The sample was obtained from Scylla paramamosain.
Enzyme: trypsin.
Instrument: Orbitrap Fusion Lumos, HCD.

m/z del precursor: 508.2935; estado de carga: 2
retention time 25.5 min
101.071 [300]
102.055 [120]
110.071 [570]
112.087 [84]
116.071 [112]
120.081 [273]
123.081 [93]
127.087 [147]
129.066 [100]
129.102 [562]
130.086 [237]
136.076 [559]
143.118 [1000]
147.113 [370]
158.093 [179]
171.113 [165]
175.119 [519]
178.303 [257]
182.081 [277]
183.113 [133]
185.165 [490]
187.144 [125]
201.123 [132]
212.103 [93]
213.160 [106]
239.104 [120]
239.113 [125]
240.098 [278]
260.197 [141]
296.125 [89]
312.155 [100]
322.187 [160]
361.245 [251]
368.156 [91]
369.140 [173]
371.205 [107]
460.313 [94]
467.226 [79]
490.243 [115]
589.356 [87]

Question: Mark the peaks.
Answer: 147.113 [y1], 260.197 [y2], 361.245 [y3], 460.313 [y4], 589.356 [y5], 171.113 [b2], 129.102 [y1-H2O], 130.086 [y1-NH3], 143.118 [a2], 101.071 [imm. Q], 102.055 [imm. E]

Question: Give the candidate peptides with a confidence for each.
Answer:
1. GIQQEVTLK - 99%

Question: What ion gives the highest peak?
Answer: m/z 143.118 = a2; the first 2 residues (GI), charge 1+, minus CO.

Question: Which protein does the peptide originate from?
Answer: GOLD domain-containing protein (O3P69_002851, A0AAW0UNZ9), residues 106 to 114.